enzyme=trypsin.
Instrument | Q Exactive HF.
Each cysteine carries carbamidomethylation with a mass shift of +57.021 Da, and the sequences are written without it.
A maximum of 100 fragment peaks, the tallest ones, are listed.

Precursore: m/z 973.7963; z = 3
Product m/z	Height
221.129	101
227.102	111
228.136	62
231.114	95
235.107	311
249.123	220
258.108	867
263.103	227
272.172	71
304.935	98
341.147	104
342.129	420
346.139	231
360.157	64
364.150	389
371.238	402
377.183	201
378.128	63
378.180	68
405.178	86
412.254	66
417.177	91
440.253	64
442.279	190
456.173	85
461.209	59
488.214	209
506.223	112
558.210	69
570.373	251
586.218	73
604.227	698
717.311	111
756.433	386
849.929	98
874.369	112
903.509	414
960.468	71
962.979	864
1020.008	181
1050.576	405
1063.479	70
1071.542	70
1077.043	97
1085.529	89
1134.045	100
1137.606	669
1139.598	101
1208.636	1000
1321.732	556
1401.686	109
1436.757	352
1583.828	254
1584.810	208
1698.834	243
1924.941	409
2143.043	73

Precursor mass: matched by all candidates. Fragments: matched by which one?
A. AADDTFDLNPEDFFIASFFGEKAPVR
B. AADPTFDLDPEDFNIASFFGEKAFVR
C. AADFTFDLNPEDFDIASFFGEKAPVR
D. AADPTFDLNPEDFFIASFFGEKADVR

Answer: C (AADFTFDLNPEDFDIASFFGEKAPVR). Matched fragment ions of the b and y series: 10 for A, 1 for B, 20 for C and 1 for D.

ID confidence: 99%
Explained peaks:
221.129 int. FT-CO
227.102 int. PE
228.136 int. LN
231.114 int. FT-H2O
235.107 int. SF
249.123 int. FT
258.108 b3
263.103 int. DF
341.147 int. NPE
342.129 int. PED
346.139 int. DFT-H2O
364.150 int. DFT
371.238 y3
377.183 a4
378.128 int. DFD
405.178 b4
442.279 y4
456.173 int. NPED
488.214 b5-H2O
506.223 b5
570.373 y5
604.227 int. PEDFD
717.311 int. PEDFDI
756.433 y7
849.929 y15++
903.509 y8
962.979 y17++
1020.008 y18++
1050.576 y9
1134.045 y20++
1137.606 y10
1208.636 y11
1321.732 y12
1436.757 y13
1583.828 y14
1698.834 y15
1924.941 y17